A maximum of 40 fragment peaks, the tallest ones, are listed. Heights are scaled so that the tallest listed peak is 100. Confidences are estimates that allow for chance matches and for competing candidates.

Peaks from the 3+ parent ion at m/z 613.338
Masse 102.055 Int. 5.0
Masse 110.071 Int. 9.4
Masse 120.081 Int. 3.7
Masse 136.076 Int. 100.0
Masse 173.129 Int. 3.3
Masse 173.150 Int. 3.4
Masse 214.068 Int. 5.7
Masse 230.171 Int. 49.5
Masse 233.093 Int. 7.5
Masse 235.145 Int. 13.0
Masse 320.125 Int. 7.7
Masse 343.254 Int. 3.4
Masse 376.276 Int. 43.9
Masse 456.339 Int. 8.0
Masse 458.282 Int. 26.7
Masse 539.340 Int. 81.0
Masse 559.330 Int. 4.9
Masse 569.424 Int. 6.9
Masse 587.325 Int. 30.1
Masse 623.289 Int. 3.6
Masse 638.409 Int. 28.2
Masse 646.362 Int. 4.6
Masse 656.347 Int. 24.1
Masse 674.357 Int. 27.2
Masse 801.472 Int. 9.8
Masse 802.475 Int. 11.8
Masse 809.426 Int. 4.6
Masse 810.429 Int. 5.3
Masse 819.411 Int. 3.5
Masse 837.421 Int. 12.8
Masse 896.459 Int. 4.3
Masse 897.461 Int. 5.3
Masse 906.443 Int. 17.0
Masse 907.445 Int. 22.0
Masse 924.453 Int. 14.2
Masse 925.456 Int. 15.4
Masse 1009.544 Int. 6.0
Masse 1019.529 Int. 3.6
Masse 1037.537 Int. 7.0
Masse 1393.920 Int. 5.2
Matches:
1. (+229.16)-K(+100.02)ESYSIYVYK(+229.16) (90%)
Modified residues: a TMT 6/10/11-plex tag on the N-terminus, succinylation on K1 and a TMT 6/10/11-plex tag on K10
Molecular formula: C81[13C]8H134N14[15N]2O25
Theoretical neutral mass: 1836.9915 Da
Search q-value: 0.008
Neutral mass: 1836.992 Da
Fragment matches: Imm-E 102.055 | Imm-Y 136.076 | tag ion 230.171 | y1 376.276 | b1 458.282 | y2 539.340 | a2 559.330 | b2 587.325 | y3 638.409 | a3 646.362 | b3-H2O 656.347 | b3 674.357 | y4 801.472 | a4 809.426 | b4-H2O 819.411 | b4 837.421 | a5 896.459 | b5-H2O 906.443 | b5 924.453 | b5 13C 925.456 | a6 1009.544 | b6-H2O 1019.529 | b6 1037.537

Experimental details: The biological source of the sample is Homo sapiens. Experimental condition: strain: iPSC line with NKX2-1 GFP and SFTPC tdTomato reporters; material: iPSC-derived alveolar epithelial type 2 cells; genotype: doxycycline-inducible KRAS G12D in AAVS1; extract: whole proteome; tmt mix: doxycycline vs vehicle. Protease: trypsin. The peptides were measured on Q Exactive HF-X. Processing: isotope clusters collapsed and converted to charge 1; other peaks left as measured.